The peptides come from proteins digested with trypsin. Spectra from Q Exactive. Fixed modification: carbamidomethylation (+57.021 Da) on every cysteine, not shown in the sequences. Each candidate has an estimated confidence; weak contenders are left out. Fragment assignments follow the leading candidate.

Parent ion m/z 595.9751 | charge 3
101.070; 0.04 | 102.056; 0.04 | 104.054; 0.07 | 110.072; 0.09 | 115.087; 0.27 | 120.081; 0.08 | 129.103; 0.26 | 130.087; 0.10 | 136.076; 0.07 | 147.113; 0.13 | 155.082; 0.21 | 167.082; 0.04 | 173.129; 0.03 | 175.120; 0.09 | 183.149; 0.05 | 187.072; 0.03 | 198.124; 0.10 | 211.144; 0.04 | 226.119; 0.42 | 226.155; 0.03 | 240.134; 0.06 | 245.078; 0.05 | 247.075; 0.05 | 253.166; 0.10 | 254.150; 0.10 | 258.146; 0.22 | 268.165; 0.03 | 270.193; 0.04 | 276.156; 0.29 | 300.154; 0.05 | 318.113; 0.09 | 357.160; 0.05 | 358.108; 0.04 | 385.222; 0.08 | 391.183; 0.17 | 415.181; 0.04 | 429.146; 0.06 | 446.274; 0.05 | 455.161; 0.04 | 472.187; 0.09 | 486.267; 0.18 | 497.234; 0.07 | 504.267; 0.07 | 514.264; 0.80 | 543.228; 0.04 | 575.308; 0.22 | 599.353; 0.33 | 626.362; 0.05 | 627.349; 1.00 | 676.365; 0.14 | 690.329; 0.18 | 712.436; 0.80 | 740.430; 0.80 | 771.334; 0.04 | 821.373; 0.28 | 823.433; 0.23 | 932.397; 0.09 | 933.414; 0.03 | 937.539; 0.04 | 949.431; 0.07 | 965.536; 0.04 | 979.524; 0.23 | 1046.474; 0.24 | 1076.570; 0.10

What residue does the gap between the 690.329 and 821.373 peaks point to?
The gap is 131.044, which matches methionine (M), residue mass 131.040.

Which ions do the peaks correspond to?
ion	m/z
imm(Q)	101.070
imm(E)	102.056
imm(M)	104.054
y1-H2O+	129.103
y1-NH3+	130.087
y1+	147.113
int(DA)	187.072
int(PQ-CO)	198.124
int(PQ)	226.119
int(DE)	245.078
int(MD)	247.075
b2-NH3+	253.166
y2-H2O+	258.146
b2+	270.193
y2+	276.156
int(DAL)	300.154
int(MDA)	318.113
int(PQM)	357.160
b3+	385.222
y3+	391.183
int(DALD)	415.181
int(PQMD)	472.187
a4+	486.267
b4-NH3+	497.234
y4+	504.267
b4+	514.264
int(PQMDA)	543.228
y5+	575.308
a5+	599.353
b5+	627.349
y6+	690.329
a6+	712.436
b6+	740.430
y7+	821.373
y8-NH3+	932.397
y8+	949.431
b8+	965.536

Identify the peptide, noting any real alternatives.
IRDELLPQMDALDEK (prob. 99%)
Probably co-isolated: LPGVFTEGLTR (2+), giving y1+ 175.120, b2+ 211.144, b3+ 268.165, y4+ 446.274, y6+ 676.365, y7+ 823.433, y9+ 979.524, y10+ 1076.570